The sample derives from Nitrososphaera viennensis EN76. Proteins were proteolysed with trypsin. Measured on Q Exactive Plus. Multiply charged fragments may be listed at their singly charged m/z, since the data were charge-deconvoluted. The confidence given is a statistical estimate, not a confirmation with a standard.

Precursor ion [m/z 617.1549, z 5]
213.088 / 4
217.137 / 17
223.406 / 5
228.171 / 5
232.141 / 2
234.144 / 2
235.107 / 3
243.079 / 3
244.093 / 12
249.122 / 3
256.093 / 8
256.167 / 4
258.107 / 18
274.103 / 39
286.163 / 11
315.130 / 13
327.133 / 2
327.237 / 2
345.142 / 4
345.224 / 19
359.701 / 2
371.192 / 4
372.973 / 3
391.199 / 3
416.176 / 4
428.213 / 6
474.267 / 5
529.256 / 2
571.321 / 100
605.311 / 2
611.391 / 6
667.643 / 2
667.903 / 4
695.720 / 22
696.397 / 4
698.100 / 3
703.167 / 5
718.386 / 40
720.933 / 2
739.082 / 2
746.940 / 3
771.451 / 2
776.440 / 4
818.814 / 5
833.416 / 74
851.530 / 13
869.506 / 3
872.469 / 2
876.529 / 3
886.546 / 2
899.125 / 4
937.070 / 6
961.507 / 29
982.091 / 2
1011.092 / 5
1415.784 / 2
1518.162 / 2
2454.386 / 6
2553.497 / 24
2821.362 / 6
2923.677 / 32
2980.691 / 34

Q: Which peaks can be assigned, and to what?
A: 232.141 y2, 345.224 y3, 474.267 y4, 571.321 y5, 286.163 y5++, 718.386 y6, 359.701 y6++, 833.416 y7, 961.507 y8, 605.311 y10++, 695.720 y18+++, 2454.386 y21, 818.814 y21+++, 2553.497 y22, 2923.677 y26, 2980.691 y27, 274.103 b3, 345.142 b4, 416.176 b5, 529.256 b6, 869.506 b9, 937.070 b18++, 256.093 b3-H2O, 327.133 b4-H2O, 228.171 internal VK, 244.093 internal GDA, 249.122 internal TF, 256.167 internal AAI, 258.107 internal DAA, 315.130 internal GDAA, 371.192 internal DAAI, 391.199 internal FKD

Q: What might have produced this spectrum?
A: TGDAAIVKIKPVRPLAIETFKDFPEIGR
ID confidence: confident, 99%
Alternative assignments: none found

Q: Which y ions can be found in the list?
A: y2, y3, y4, y5, y6, y7, y8, y10, y18, y21, y22, y26 and y27.

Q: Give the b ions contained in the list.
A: b3, b4, b5, b6, b9 and b18.

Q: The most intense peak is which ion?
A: m/z 571.321 represents y5, namely the last 5 residues (PEIGR), charge 1+.

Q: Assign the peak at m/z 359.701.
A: The peak at m/z 359.701 comes from y6++, that is, the last 6 residues (FPEIGR), charge 2+.